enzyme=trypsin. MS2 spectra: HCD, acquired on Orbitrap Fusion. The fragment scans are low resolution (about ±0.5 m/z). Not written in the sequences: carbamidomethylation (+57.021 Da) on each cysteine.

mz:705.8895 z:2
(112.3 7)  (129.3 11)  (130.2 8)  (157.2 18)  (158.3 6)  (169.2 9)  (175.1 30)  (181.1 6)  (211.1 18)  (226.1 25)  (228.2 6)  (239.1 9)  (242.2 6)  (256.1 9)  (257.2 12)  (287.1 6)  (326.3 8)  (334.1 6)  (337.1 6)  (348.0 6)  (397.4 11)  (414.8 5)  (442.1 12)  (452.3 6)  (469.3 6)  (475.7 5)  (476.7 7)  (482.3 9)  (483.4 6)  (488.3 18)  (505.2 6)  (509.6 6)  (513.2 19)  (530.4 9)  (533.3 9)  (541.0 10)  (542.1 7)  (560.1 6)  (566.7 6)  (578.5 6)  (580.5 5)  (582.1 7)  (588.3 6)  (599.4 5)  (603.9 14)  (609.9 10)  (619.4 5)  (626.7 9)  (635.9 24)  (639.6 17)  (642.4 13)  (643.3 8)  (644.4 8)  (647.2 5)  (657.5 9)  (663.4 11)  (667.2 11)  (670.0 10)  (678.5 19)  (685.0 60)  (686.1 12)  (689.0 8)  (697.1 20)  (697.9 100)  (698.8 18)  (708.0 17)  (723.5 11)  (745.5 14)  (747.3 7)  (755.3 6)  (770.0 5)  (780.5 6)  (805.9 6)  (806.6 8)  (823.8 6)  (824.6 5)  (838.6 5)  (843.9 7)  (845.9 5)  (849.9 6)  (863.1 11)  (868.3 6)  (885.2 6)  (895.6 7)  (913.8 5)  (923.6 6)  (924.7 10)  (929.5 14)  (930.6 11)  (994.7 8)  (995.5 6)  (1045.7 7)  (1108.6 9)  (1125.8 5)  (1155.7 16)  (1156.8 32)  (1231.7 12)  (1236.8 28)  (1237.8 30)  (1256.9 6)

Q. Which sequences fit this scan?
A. {"RVPEALGAEAIER": "99%"}

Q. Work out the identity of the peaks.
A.
129.3 a1
157.2 y1-18
175.1 y1
228.2 a2
256.1 b2
287.1 y2-17
482.3 b4
488.3 y4
578.5 y11(2+)
599.4 y5-18
697.1 prec-18(2+)
723.5 b7
745.5 y7
895.6 a9
923.6 b9
929.5 y9
1155.7 y11
1236.8 b12

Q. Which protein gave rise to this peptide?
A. Protease (pqqE, Q49145), residues 401 to 413 (shared; other genes: 3).

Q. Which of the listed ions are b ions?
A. b2, b4, b7, b9 and b12.

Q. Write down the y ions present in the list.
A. y1, y4, y7, y9 and y11.

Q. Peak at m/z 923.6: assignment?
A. m/z 923.6 is identified as b9, representing the first 9 residues (RVPEALGAE), charge 1+.